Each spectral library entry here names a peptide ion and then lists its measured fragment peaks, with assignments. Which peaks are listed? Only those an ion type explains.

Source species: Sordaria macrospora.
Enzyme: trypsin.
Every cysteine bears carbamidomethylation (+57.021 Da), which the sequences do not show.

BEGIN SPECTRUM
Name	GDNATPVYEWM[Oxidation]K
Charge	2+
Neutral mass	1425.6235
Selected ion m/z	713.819
ion 129.102: 15 "y1-18"
ion 130.086: 5 "y1-17"
ion 136.076: 10 "imm. Y"
ion 147.113: 12 "y1"
ion 159.091: 3 "imm. W"
ion 169.133: 6 "internal-PV-28"
ion 171.113: 5 "internal-TP-28"
ion 173.055: 5 "b2"
ion 173.092: 4 "internal-AT"
ion 197.128: 7 "internal-PV"
ion 199.108: 5 "internal-TP"
ion 269.087: 6 "b3-18"
ion 287.099: 18 "b3"
ion 294.149: 9 "y2"
ion 330.140: 15 "a4"
ion 358.135: 19 "b4"
ion 416.230: 10 "y3-64"
ion 441.173: 9 "b5-18"
ion 442.156: 17 "b5-17"
ion 459.184: 17 "b5"
ion 480.227: 21 "y3"
ion 484.729: 4 "y7^2"
ion 489.234: 13 "internal-PVYE"
ion 545.267: 6 "y4-64"
ion 609.268: 9 "y4"
ion 675.313: 11 "internal-PVYEW"
ion 708.334: 17 "y5-64"
ion 772.333: 21 "y5"
ion 822.344: 4 "internal-PVYEWM[Oxidation]"
ion 871.398: 8 "y6"
ion 904.455: 84 "y7-64"
ion 968.453: 100 "y7"
ion 1005.502: 17 "y8-64"
ion 1069.496: 21 "y8"
END SPECTRUM
Confidence in the match: 98%

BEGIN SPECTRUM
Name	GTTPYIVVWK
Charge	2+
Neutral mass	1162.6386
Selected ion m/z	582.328
ion 84.081: 9 "imm. K-17"
ion 86.097: 26 "imm. L/I"
ion 129.102: 20 "y1-18"
ion 131.081: 11 "a2"
ion 136.076: 22 "imm. Y"
ion 141.066: 22 "b2-18"
ion 147.113: 37 "y1"
ion 159.077: 11 "b2"
ion 159.092: 20 "imm. W"
ion 171.113: 10 "internal-TP-28"
ion 181.097: 8 "internal-TP-18"
ion 199.108: 7 "internal-TP"
ion 213.159: 3 "internal-IV"
ion 233.128: 49 "internal-PY-28"
ion 242.113: 58 "b3-18"
ion 261.124: 52 "internal-PY"
ion 277.153: 3 "internal-YI"
ion 286.156: 5 "internal-VW"
ion 312.229: 4 "internal-IVV"
ion 316.165: 8 "y2-17"
ion 333.192: 63 "y2"
ion 374.207: 48 "internal-PYI"
ion 376.224: 10 "internal-YIV"
ion 432.261: 33 "y3"
ion 452.768: 73 "y7^2"
ion 473.274: 47 "internal-PYIV"
ion 494.287: 40 "y8-18^2"
ion 503.294: 10 "y8^2"
ion 531.327: 43 "y4"
ion 572.345: 31 "internal-PYIVV"
ion 644.416: 80 "y5"
ion 807.474: 77 "y6"
ion 904.528: 100 "y7"
END SPECTRUM
Confidence in the match: 99%

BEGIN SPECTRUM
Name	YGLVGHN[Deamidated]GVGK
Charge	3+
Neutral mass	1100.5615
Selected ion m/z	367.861
ion 84.081: 11 "imm. K-17"
ion 86.097: 25 "imm. L/I"
ion 110.072: 5 "imm. H"
ion 129.102: 13 "y1-18"
ion 130.086: 5 "y1-17"
ion 136.076: 100 "imm. Y"
ion 143.118: 23 "internal-GL-28"
ion 147.112: 6 "y1"
ion 171.113: 10 "internal-GL"
ion 185.164: 7 "internal-LV-28"
ion 186.124: 3 "y2-18"
ion 193.097: 4 "a2"
ion 195.087: 3 "internal-GH"
ion 204.134: 8 "y2"
ion 213.160: 1 "internal-LV"
ion 221.091: 5 "b2"
ion 253.095: 1 "internal-HN[Deamidated]"
ion 270.182: 1 "internal-GLV"
ion 306.659: 6 "y6^2"
ion 310.114: 2 "internal-GHN[Deamidated]"
ion 335.169: 7 "y7^2"
ion 360.224: 7 "y4"
ion 384.704: 8 "y8^2"
ion 409.182: 3 "internal-VGHN[Deamidated]"
ion 469.758: 5 "y10^2"
ion 475.250: 11 "y5"
ion 612.309: 5 "y6"
ion 669.330: 31 "y7"
ion 768.398: 11 "y8"
END SPECTRUM
Confidence in the match: 99%